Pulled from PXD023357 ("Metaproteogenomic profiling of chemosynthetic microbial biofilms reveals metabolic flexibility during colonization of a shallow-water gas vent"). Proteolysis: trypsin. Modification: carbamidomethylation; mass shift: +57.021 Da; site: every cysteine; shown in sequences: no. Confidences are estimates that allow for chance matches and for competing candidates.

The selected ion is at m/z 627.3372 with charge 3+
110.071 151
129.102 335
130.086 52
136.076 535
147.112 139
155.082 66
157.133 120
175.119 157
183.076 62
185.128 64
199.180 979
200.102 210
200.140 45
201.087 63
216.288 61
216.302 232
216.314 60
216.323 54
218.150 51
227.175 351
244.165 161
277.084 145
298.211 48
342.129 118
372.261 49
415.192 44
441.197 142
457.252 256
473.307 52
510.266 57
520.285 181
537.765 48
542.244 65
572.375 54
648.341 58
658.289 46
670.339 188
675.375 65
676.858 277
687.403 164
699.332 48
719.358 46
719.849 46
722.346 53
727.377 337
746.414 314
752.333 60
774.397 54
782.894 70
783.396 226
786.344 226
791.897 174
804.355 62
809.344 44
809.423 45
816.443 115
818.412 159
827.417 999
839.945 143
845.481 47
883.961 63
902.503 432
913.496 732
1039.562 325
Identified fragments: y1 175.119; y7 675.375; y8 746.414; y9 845.481; y10 902.503; y11 1039.562; y11²⁺ 520.285; y14²⁺ 648.341; y15²⁺ 676.858; y16²⁺ 727.377; y17²⁺ 791.897; y18²⁺ 827.417; y19²⁺ 883.961; b2 227.175; b3 298.211; y17-H2O²⁺ 782.894; y18-H2O²⁺ 818.412; a2 199.180; int(IA-CO) 157.133; int(AE-H2O) 183.076; int(IA) 185.128; int(AE) 201.087; imm H 110.071
Suggested sequence: IIAETGAGQHGVASATVAAR, 99%
Mods: none
Monoisotopic mass: 1878.9912 Da
Precursor mass error: -0.7 ppm
Intensity explained: 51%
Cleavages seen: 12 of 19
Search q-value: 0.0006
Order not shown by the fragments: A7-Q9, S14-A19